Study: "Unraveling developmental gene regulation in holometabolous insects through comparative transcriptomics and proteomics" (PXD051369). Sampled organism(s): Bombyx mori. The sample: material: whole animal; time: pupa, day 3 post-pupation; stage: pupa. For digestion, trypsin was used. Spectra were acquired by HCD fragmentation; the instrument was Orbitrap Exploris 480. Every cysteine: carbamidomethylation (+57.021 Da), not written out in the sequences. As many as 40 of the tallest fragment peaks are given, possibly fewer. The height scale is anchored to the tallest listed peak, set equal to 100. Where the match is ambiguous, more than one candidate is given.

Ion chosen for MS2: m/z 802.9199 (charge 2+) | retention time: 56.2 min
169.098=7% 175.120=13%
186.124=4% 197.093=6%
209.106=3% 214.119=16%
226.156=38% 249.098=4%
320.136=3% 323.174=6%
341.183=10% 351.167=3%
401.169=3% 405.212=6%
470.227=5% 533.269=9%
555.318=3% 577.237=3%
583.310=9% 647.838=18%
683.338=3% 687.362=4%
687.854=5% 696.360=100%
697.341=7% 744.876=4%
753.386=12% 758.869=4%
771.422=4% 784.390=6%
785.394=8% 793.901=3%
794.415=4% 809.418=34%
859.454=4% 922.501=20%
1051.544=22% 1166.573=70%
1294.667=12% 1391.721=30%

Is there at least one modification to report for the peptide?
None.

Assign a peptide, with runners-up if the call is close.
{"VNPKDEILYQTER": "confident"}

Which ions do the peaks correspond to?
696.360 -> y11(2+), 1166.573 -> y9, 226.156 -> PK internal, 809.418 -> y6, 1391.721 -> y11, 1051.544 -> y8, 922.501 -> y7, 647.838 -> y10(2+), 214.119 -> b2, 175.120 -> y1, 1294.667 -> y10, 753.386 -> y12(2+), 341.183 -> PKD internal, 583.310 -> PKDEI internal, 533.269 -> y4, 405.212 -> y3, 197.093 -> b2-17, 687.854 -> y11-17(2+), 470.227 -> PKDE internal, 687.362 -> y11-18(2+), 744.876 -> y12-17(2+), 186.124 -> a2, 683.338 -> b6